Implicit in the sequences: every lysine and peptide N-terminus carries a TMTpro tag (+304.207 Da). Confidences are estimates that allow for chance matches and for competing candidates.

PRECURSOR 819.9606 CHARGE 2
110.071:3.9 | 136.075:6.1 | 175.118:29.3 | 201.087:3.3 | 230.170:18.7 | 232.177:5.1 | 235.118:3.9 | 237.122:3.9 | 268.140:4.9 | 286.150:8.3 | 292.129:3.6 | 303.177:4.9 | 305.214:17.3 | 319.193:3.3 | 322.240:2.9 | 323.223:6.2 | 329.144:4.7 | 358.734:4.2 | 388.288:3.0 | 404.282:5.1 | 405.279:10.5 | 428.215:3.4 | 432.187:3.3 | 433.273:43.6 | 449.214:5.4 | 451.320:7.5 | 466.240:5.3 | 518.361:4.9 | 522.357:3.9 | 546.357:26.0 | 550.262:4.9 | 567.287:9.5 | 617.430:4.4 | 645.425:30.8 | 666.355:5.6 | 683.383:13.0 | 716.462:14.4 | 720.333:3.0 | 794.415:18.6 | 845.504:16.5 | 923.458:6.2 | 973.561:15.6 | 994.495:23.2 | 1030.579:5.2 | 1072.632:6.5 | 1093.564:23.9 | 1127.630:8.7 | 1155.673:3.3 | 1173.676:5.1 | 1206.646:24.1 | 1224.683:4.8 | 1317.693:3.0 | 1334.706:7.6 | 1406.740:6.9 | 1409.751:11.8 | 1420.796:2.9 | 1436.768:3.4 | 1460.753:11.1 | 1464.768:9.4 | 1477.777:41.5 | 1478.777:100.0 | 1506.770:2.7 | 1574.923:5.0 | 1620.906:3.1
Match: QLVAEQVTYQR
Certainty: 99%
Mods: only the fixed ones
Elemental formula: C66[13C]7H120N18[15N]2O22
Error: +0.3 ppm
Backbone bonds with an ion: 10 of 10
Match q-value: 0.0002
Protein: DNA replication licensing factor MCM2 (Mcm2, P97310)
Observed mass: 1637.907 Da
Order not fixed by the main ion series: none
Fragment annotation: 433.273: b1 | 645.425: b3 | 175.118: y1 | 546.357: b2 | 1206.646: y10 | 1093.564: y9 | 994.495: y8 | 794.415: y6 | 305.214: tag ion | 845.504: b5 | 973.561: b6 | 716.462: b4 | 405.279: a1 | 567.287: y4 | 286.150: y2-17 | 1072.632: b7 | 923.458: y7 | 136.075: imm. Y | 666.355: y5 | 449.214: y3-17 | 466.240: y3 | 1173.676: b8 | 518.361: a2 | 550.262: y4-17 | 303.177: y2 | 329.144: AEQ internal | 617.430: a3 | 292.129: YQ internal | 428.215: VAEQ internal | 201.087: AE internal | 1155.673: b8-18

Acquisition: The sample was taken from Mus musculus. Experimental condition: strain: C57BL/6J; genotype: wild type; mixed in run: ages 6, 15, 24 and 30 months. Enzymatic digestion was performed using trypsin. MS used: Orbitrap Fusion Lumos.